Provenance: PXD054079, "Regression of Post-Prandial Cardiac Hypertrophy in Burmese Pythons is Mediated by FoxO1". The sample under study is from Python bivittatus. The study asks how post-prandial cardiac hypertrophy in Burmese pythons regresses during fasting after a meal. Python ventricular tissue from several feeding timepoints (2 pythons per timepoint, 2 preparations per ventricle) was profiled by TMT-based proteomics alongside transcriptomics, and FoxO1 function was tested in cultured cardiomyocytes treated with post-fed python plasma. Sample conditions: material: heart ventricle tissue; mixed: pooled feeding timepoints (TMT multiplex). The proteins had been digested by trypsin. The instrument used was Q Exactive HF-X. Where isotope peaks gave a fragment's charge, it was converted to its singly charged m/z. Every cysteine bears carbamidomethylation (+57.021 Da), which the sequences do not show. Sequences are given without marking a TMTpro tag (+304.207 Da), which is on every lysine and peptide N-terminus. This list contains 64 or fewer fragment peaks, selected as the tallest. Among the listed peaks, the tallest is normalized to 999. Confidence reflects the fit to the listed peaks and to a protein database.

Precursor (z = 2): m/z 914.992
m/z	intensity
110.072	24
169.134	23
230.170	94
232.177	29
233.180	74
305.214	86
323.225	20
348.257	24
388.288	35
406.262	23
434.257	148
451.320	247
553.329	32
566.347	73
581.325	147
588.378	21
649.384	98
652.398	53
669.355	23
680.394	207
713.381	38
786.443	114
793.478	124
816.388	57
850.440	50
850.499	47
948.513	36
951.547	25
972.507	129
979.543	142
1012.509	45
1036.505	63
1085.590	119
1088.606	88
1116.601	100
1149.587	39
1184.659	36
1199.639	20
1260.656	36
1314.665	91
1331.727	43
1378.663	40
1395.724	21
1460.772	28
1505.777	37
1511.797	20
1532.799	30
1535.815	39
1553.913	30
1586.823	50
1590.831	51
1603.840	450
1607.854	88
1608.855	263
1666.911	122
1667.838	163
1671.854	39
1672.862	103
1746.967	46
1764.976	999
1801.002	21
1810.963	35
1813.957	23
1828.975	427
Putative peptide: EFVLGEHM[Oxidation]DK, probability 99%
Mods: oxidation on M8
Formula: C69[13C]14H131N15[15N]4O24S
Calculated mass: 1827.9686 Da
Share of listed intensity explained: 48%
Protein's organism: Python bivittatus
Measured neutral mass: 1827.969 Da
Residues the ladder does not order: none
Fragment ions:
110.07 immonium H
305.21 tag ion
406.26 a1
434.26 b1
451.32 y1
553.33 a2
566.35 y2
581.33 b2
649.38 y3-CH4SO
652.40 a3
680.39 b3
713.38 y3
786.44 y4-CH4SO
793.48 b4
850.44 y4
850.50 b5
951.55 a6
972.51 y6-CH4SO
979.54 b6
1036.51 y6
1085.59 y7-CH4SO
1088.61 a7
1116.60 b7
1149.59 y7
1184.66 y8-CH4SO
1199.64 b8-CH4SO
1314.67 b9-CH4SO
1331.73 y9-CH4SO
1378.66 b9
1395.72 y9
1828.98 precursor